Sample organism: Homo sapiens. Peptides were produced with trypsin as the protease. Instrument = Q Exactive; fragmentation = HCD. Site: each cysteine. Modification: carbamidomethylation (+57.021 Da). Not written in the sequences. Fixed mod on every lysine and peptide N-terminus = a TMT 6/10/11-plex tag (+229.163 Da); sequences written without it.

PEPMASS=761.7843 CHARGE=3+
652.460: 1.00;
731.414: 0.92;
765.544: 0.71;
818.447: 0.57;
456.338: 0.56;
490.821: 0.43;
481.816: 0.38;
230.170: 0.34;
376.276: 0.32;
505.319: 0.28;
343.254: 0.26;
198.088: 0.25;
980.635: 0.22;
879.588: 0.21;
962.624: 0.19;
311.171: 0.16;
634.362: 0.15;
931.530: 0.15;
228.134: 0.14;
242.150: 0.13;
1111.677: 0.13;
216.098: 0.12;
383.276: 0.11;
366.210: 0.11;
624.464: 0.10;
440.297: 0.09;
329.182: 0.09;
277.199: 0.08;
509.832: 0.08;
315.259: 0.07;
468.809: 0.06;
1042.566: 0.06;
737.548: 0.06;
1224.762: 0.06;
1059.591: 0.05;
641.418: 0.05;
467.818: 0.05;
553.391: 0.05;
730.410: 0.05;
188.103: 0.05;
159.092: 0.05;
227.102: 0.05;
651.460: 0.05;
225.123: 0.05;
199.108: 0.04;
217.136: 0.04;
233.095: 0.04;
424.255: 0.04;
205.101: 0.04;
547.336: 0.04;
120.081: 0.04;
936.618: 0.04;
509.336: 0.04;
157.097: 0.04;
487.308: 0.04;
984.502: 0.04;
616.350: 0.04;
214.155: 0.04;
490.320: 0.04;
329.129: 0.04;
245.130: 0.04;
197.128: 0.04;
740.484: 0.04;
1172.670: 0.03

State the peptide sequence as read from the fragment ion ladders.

For precursor m/z 761.7843 and charge 3+: neutral mass 2282.331 Da.

In the y series, reading runs from the C-terminus and begins at water plus a proton (19.018):
y1 376.276: +357.258 = K(+229.16)
y2 505.319: +129.043 = E
y3 634.362: +129.043 = E
y4 731.414: +97.052 = P
y5 818.447: +87.033 = S
y6 931.530: +113.083 = L/I
y7 1059.591: +128.061 = Q
y8 1172.670: +113.079 = L/I
The whole peptide (MH+) lies 1110.67 above the last y ion, matching an unread stretch

b ladder, read from the N-terminal end, beginning with a proton (1.007):
b1 343.254: +342.247 = L/I with the terminal +229.16
b2 456.338: +113.084 = L/I
b3 553.391: +97.053 = P
b4 652.460: +99.069 = V
b5 765.544: +113.084 = L/I
b6 879.588: +114.044 = N
b7 980.635: +101.047 = T
b8 1111.677: +131.042 = M
b9 1224.762: +113.085 = L/I

LLPVINTMLQLSPEEK is the matched peptide, and its calculated mass is 2282.333 Da. Caveat: nothing in these steps tells L from I.

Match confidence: very high
Identified fragments:
m/z 188.103: int NT-CO
m/z 197.128: int PV
m/z 198.088: int NT-H2O
m/z 199.108: int PE-CO
m/z 205.101: int TM-CO
m/z 214.155: int LQ-CO
m/z 216.098: int NT
m/z 217.136: int ML-CO
m/z 227.102: int PE
m/z 228.134: int IN
m/z 230.170: tag ion
m/z 233.095: int TM
m/z 242.150: int LQ
m/z 245.130: int ML
m/z 311.171: int INT-H2O
m/z 315.259: a1+
m/z 329.182: int INT
m/z 343.254: b1+
m/z 366.210: y4++
m/z 376.276: y1+
m/z 424.255: int PVIN
m/z 456.338: b2+
m/z 487.308: y2-H2O+
m/z 505.319: y2+
m/z 553.391: b3+
m/z 616.350: y3-H2O+
m/z 624.464: a4+
m/z 634.362: y3+
m/z 652.460: b4+
m/z 731.414: y4+
m/z 737.548: a5+
m/z 765.544: b5+
m/z 818.447: y5+
m/z 879.588: b6+
m/z 931.530: y6+
m/z 962.624: b7-H2O+
m/z 980.635: b7+
m/z 1042.566: y7-NH3+
m/z 1059.591: y7+
m/z 1111.677: b8+
m/z 1172.670: y8+
m/z 1224.762: b9+